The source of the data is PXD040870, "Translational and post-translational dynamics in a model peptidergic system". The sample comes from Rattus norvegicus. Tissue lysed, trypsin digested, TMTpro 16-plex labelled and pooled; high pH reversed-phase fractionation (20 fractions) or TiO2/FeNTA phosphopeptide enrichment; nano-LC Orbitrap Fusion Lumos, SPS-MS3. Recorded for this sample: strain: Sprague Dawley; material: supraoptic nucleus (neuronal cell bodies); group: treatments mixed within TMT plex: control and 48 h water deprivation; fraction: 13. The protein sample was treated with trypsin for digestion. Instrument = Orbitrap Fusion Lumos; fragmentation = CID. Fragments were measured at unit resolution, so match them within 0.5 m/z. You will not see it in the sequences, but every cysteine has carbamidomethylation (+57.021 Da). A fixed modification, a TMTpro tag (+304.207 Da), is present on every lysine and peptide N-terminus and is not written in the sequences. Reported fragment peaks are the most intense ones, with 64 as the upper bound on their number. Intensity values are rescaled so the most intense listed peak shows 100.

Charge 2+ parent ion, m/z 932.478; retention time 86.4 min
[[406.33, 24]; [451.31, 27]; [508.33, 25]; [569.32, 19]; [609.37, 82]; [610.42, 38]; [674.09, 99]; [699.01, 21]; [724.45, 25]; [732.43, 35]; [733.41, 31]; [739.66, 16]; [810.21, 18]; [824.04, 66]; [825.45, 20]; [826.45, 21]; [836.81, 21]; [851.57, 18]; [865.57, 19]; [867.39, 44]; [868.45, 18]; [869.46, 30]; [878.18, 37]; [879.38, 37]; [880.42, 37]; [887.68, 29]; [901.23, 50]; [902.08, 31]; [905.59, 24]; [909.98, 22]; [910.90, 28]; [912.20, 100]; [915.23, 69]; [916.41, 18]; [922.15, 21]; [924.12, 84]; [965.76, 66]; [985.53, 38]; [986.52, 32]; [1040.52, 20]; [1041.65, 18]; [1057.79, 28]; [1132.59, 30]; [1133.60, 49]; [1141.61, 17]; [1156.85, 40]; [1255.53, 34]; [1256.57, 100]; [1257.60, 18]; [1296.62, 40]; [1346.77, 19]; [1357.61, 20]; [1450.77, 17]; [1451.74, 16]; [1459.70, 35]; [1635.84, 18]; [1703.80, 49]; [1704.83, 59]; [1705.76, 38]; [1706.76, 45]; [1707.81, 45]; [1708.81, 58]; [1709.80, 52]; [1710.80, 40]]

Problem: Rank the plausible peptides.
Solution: TYYFCTDTGK
ID confidence: 0.99

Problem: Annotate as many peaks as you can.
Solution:
b1: 406.33
y1: 451.31
y2: 508.33
b2: 569.32
y3: 609.37
y3 isotope: 610.42
y4: 724.45
b3: 732.43
y5: 825.45
a4: 851.57
b4: 879.38
y6: 985.53
y7: 1132.59
b7: 1255.53

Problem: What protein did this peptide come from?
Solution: Pleckstrin homology domain containing A5 (Plekha5, E9PTG5), residues 246 to 255; the same sequence is also encoded elsewhere (other genes: 1).

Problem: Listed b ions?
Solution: b1, b2, b3, b4 and b7.

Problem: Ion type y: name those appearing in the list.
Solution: y1, y2, y3, y4, y5, y6 and y7.